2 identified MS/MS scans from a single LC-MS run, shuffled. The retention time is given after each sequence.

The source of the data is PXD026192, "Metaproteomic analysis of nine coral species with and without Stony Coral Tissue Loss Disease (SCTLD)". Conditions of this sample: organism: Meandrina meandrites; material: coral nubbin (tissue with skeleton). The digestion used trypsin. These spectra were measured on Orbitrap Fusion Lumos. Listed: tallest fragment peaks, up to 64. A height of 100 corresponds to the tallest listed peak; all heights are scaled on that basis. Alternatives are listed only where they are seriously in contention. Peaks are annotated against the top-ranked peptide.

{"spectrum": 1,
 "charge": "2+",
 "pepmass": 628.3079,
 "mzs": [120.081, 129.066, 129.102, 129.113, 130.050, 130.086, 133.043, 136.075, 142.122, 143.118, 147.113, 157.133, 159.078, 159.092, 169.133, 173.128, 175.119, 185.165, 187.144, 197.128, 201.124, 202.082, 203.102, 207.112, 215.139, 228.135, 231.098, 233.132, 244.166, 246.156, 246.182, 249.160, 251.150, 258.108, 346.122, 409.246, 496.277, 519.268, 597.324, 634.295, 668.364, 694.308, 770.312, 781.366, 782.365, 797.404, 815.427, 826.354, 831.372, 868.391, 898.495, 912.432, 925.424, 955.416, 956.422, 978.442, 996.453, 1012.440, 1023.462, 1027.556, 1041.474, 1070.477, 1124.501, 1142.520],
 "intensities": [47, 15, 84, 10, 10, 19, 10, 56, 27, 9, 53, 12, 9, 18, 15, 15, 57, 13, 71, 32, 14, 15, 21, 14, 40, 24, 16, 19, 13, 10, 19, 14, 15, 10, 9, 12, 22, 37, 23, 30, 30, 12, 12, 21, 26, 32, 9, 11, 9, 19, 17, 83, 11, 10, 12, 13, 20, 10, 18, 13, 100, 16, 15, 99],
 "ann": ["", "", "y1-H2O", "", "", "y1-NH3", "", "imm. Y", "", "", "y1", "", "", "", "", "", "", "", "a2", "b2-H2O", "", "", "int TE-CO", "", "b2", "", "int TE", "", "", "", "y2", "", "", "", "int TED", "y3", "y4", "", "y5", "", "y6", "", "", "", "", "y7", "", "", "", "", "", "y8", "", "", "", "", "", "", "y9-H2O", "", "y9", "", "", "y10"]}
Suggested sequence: ITEDEATSYVK - confident
Elution time: 32.3 minutes

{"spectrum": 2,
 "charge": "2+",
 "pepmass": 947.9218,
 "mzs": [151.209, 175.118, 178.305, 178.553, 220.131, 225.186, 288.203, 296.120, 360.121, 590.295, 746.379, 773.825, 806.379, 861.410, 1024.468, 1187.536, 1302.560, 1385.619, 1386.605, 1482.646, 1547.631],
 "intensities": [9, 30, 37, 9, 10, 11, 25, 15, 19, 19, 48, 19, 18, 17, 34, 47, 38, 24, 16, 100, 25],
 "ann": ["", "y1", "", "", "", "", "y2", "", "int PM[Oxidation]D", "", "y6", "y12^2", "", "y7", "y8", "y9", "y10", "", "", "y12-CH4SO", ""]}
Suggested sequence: GYKPM[Oxidation]DYYDNNTELR - confident
Elution time: 33.2 minutes